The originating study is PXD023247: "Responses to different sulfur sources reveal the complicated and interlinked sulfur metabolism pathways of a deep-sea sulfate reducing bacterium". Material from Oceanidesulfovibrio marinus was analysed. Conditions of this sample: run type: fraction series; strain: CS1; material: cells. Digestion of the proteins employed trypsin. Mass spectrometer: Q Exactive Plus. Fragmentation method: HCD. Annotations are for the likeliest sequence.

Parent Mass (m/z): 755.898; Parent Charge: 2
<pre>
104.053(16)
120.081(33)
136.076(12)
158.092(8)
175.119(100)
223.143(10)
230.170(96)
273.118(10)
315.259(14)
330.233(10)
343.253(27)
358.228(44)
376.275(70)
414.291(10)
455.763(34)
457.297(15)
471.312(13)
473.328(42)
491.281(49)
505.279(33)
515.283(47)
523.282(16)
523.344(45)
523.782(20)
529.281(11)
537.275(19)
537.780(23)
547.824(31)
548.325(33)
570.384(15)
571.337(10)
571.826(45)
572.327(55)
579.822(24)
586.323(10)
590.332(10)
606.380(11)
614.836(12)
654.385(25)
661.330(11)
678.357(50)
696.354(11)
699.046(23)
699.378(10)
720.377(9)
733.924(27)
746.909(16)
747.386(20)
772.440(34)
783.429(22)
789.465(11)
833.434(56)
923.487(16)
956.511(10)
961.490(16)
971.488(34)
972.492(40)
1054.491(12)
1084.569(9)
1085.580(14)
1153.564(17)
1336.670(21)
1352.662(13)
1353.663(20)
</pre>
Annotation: imm(F) at 120.081, y1-NH3 at 158.092, y1 at 175.119, intact tag at 230.170, y2-NH3 at 273.118, a1 at 330.233, b1 at 358.228, b2 at 457.297, b3 at 571.337, y5-NH3 at 661.330, y5 at 678.357, prec-NH3 2+ at 747.386, b5 at 833.434, b6 at 961.490, y8 at 1054.491, y9 at 1153.564, b9 at 1336.670
Hits:
  [TMT6plex]-QVNFDQFLDR 99%
Calculated monoisotopic mass: 1509.7779 Da | Backbone bonds with an ion: 6 of 9 | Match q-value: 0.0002 | Precursor neutral mass: 1509.781 Da | Order not shown by the fragments: F4-D5, F7-D9